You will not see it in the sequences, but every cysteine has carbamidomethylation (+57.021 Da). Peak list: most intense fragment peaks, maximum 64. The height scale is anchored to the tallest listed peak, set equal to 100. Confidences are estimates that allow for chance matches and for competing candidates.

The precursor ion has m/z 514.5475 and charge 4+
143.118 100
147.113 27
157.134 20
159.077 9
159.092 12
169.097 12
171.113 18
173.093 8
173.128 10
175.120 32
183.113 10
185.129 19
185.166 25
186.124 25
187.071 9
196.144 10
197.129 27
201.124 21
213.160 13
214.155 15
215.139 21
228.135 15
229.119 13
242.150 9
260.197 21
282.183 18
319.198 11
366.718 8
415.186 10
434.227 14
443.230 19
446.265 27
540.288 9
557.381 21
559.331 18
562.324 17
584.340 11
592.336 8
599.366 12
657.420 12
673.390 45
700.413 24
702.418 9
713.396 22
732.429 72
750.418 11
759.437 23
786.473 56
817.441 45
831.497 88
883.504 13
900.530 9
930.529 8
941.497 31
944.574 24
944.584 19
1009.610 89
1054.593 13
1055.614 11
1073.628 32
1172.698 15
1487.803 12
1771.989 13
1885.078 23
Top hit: GIIKVGEEVEIVGIK[+43.0058]ETAK, doubtful, 35%
Neutral mass: 2054.161 Da
Peaks accounted for:
- 143.118: a2
- 732.429: y6
- 147.113: y1
- 1885.078: y17
- 201.124: y2-17
- 171.113: b2
- 1771.989: y16
- 1054.593: b10
- 1487.803: y13
- 584.340: b11^2
- 319.198: y3
- 415.186: internal VGEE
- 366.718: y6^2

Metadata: Sample source (organism): Enterobacter cloacae. Experimental condition: strain: ATCC 23355; material: cell lysate; extract: streptavidin enrichment of click-labelled proteins. The protease used was trypsin. Mass spectrometer used: Q Exactive Plus. Fragment m/z values are singly charged equivalents where a charge could be assigned, and as recorded otherwise.